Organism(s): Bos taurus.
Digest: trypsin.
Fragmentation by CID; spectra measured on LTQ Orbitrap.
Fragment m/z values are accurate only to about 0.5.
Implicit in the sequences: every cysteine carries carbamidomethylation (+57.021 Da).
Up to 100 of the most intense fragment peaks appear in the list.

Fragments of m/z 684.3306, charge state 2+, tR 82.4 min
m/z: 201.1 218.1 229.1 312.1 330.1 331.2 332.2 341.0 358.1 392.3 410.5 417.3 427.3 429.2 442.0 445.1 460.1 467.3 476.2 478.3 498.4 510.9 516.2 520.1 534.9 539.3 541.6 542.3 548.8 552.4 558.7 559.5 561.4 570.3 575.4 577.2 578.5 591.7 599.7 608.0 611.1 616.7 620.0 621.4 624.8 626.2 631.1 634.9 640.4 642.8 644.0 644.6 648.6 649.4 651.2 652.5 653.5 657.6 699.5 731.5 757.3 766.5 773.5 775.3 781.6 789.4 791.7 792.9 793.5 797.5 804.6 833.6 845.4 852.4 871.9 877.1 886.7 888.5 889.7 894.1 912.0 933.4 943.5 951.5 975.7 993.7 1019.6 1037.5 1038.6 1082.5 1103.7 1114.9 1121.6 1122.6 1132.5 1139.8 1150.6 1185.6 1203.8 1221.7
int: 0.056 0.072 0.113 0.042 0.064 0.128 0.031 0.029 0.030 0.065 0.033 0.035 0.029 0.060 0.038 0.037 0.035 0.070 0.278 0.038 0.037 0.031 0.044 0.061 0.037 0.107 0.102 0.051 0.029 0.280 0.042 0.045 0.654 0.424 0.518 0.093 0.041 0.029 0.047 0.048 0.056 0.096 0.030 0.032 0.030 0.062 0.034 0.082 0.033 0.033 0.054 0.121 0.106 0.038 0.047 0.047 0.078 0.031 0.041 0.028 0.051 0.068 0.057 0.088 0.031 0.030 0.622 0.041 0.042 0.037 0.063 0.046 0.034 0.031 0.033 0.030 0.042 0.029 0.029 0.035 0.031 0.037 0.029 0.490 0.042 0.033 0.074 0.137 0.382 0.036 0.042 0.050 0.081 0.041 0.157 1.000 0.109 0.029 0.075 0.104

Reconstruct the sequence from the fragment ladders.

Charge 2+ and m/z 684.3306 put the neutral mass of the precursor at 1366.647 Da.

y series | from C-terminus | start H2O + H+ (19.018):
y? 331.2: +312.2 = a mass that would fit R + R
y? 478.3: +147.1 = F
y? 575.4: +97.1 = P
y? 791.7: +216.3 = a gap, perhaps D + T, or E + S
y? 951.5: +159.8 = C(+57.02)
y? 1038.6: +87.1 = S
y? 1139.8: +101.2 = T
Remaining mass between the last y ion and MH+: 227.9 = a gap, perhaps D + L/I, or E + V, or M + P, or N + N

b ions, from the N-terminus, starting at a proton (1.007):
b2 229.1: +228.1 = a gap, perhaps D + L/I, or E + V, or M + P, or N + N
b4 417.3: +188.2 = a gap, perhaps G + M, or S + T
b5 577.2: +159.9 = C(+57.02)
b7 793.5: +216.3 = a gap, perhaps D + T, or E + S
b9 1037.5: +244.0 = a gap, perhaps D + E, or F + P, or L/I + M, or M(+15.99) + P
b10 1150.6: +113.1 = L/I
b11 1221.7: +71.1 = A
Difference between MH+ less water and the last b ion: 127.9 = K/Q

These steps get as far as (228.1 Da)TSC(216.3 Da)PFLA(K/Q), leaving the gaps open. Leu and Ile weigh the same, so both are written L.

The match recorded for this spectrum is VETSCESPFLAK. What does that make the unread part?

228.1 Da is VE, whose residues add up to 228.111.
216.3 Da is ES, whose residues add up to 216.075.
The peptide's calculated mass is 1366.644 Da.

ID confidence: 99%
Peak assignments: y3 = 331.2, y4 = 478.3, y5 = 575.4, y7 = 791.7, y8 = 951.5, y8^2 = 476.2, y9 = 1038.6, y10 = 1139.8, y10^2 = 570.3, y11^2 = 634.9, b2 = 229.1, b4 = 417.3, b5 = 577.2, b7 = 793.5, b9 = 1037.5, b10 = 1150.6, b11 = 1221.7, y7-H2O = 773.5, y10-H2O = 1121.6, y10-H2O^2 = 561.4, b7-H2O = 775.3, b10-H2O = 1132.5